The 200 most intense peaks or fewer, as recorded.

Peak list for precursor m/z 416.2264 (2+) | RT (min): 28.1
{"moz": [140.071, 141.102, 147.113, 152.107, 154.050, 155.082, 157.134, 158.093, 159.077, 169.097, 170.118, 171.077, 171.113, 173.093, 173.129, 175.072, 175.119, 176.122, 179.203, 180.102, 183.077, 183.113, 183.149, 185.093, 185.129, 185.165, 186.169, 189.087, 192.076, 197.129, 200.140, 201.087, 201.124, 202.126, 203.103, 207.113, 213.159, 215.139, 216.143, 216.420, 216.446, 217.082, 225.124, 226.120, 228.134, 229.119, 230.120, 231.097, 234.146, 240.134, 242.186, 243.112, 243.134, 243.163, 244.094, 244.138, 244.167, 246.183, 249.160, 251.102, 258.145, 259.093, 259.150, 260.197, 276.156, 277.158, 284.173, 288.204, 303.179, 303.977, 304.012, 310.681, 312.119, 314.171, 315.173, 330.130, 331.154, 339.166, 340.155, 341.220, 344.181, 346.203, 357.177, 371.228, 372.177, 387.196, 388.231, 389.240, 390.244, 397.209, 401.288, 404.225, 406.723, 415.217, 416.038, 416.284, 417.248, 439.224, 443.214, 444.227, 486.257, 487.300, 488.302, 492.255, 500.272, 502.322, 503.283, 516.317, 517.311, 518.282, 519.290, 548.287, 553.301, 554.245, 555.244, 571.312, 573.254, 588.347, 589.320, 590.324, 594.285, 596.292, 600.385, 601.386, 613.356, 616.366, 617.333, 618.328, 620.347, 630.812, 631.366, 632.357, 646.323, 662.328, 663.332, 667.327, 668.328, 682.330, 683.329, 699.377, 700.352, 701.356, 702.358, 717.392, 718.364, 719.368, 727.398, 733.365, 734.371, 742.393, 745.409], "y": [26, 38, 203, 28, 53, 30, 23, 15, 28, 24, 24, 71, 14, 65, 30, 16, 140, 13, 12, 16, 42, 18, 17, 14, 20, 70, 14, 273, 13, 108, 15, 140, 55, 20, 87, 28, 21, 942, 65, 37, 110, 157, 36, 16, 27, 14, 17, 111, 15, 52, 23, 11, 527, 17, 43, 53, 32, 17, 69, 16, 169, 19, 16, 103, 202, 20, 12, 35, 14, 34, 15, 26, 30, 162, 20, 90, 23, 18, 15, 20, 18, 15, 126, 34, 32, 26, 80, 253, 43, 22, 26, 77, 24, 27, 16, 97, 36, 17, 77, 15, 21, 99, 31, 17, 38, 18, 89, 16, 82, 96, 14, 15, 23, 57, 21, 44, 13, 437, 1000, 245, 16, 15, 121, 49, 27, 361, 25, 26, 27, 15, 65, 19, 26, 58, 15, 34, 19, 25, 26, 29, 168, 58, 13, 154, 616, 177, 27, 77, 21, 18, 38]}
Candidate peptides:
#1 LEAELEK, fairly confident, 90%
#2 IEAELEK, doubtful, 10%
Calculated mass: 830.4385 Da | Error: -0.4 ppm | Order taken from the database: none
Fragment matches, taking the likeliest candidate:
147.113,y1
173.093,internal EA-CO
183.077,internal EA-H2O
201.087,internal EA
215.139,a2
216.143,a2 isotope
225.124,b2-H2O
243.134,b2
244.138,b2 isotope
258.145,y2-H2O
259.150,y2-H2O isotope
276.156,y2
277.158,y2 isotope
312.119,internal EAE-H2O
314.171,b3
315.173,b3 isotope
330.130,internal EAE
371.228,y3-H2O
372.177,internal ELE
389.240,y3
390.244,y3 isotope
415.217,a4
443.214,b4
500.272,y4-H2O
518.282,y4
519.290,y4 isotope
571.312,y5-H2O
589.320,y5
590.324,y5 isotope
667.327,b6-H2O
668.328,b6-H2O isotope
700.352,y6-H2O
701.356,y6-H2O isotope
702.358,y6-H2O 2nd isotope
718.364,y6
719.368,y6 isotope

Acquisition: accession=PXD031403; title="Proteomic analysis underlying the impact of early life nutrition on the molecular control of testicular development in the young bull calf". Species: Bos taurus. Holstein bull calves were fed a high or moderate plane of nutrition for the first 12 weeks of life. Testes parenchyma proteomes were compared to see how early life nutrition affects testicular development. Sample conditions: material: testes parenchyma. The peptides come from proteins digested with trypsin. Spectra from Q Exactive, fragmentation method HCD.